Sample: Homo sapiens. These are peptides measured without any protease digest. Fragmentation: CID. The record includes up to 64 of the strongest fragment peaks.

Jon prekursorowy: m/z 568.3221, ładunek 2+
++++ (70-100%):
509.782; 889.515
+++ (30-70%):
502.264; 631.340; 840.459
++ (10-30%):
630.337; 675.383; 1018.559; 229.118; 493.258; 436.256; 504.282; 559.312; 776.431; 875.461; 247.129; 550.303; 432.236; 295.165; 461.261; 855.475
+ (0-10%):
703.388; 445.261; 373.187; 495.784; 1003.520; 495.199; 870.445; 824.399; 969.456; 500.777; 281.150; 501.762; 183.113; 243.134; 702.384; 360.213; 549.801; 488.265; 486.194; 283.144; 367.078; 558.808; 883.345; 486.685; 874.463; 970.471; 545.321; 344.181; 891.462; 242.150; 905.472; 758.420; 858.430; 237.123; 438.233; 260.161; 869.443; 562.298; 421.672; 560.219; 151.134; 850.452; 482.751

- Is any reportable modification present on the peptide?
  None.

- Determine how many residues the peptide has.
  Its length is 9 residues.

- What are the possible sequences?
  RLYEITIEV (high)

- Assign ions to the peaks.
  b8++ 509.782 | b7 889.515 | b5 675.383 | b8 1018.559 | y2-H2O 229.118 | b7-H2O++ 436.256 | parent-H2O++ 559.312 | b6 776.431 | y2 247.129 | y4 461.261 | y6 703.388 | b7++ 445.261 | b8-H2O++ 500.777 | int(EI) 243.134 | y3 360.213 | int(EIT) 344.181 | b6-H2O 758.420 | b4 562.298
Probably co-isolated: RQFPTPFQL, charge 2, m/z 567.31; its peaks: y2 260.161 | b3 432.236 | y4 504.282 | b5 630.337 | y6 702.384 | b7 874.463